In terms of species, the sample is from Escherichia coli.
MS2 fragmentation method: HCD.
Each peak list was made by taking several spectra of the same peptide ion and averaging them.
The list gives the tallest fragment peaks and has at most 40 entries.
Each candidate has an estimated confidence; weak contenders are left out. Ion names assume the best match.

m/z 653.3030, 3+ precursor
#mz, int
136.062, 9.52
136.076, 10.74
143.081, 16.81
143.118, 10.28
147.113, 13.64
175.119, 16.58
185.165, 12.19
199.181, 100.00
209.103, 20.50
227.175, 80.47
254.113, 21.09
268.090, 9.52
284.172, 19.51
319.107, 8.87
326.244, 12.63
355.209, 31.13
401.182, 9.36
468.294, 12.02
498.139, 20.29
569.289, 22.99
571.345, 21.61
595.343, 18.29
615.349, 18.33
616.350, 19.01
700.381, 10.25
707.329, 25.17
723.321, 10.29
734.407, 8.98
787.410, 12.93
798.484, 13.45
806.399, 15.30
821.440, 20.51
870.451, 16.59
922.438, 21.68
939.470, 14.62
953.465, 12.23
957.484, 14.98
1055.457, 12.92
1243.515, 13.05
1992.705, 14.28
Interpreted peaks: y1 +K 147.113 | y2 +H 284.172 | y3 +A 355.209 | y4 +I 468.294 | y6 +TM 700.381 | y7 +S 787.410 | y9 +ST[Phospho] 1055.457 | y11 +GM 1243.515 | b2 +IL 227.175 | b3 +V 326.244 | y8-98 870.451 | y9-98 957.484 | a2 199.181 | AH internal 209.103 | C[Carbamidomethyl]GT internal 319.107
Top candidate: ILVAC[Carbamidomethyl]GTGMST[Phospho]STMIAHK (60%); or ILVAC[Carbamidomethyl]GTGMS[Phospho]TSTMIAHK (20%); or ILVAC[Carbamidomethyl]GTGMSTS[Phospho]TMIAHK (20%)
Protein's organism: Escherichia coli